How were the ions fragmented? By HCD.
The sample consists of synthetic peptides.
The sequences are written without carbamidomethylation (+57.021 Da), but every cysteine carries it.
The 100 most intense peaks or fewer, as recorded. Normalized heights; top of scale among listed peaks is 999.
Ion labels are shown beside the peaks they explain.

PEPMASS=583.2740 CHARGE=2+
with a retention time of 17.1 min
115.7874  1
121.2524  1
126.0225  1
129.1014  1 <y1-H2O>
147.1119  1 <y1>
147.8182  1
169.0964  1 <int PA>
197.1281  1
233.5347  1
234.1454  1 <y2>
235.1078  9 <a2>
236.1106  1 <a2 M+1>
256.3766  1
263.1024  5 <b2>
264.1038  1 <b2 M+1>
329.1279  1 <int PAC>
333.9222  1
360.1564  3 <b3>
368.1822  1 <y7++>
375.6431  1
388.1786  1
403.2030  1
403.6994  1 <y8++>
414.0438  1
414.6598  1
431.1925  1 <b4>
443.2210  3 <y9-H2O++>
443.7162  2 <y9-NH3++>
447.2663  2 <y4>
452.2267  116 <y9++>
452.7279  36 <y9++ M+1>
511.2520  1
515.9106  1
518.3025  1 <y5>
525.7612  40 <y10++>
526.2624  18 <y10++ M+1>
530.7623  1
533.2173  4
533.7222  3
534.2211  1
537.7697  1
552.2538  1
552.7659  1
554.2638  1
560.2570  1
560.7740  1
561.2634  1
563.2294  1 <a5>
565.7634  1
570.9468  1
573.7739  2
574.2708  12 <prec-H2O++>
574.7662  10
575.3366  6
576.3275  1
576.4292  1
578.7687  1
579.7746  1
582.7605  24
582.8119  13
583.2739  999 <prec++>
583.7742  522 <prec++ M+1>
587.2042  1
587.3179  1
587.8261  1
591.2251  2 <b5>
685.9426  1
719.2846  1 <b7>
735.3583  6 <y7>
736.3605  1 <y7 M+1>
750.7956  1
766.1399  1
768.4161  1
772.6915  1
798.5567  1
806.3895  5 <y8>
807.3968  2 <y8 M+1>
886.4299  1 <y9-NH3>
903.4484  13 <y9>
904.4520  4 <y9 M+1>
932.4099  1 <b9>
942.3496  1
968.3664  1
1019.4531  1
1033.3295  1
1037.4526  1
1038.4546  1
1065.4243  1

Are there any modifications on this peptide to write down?
The answer is no.

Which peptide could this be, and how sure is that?
DFPACGAGRSK
ID confidence: firm

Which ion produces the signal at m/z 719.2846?
m/z: 719.2846 | Ion: b7 | Description: the first 7 residues (DFPACGA), charge 1+

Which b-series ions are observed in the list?
b2, b3, b4, b5, b7 and b9.

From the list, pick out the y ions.
y1, y2, y4, y5, y7, y8, y9 and y10.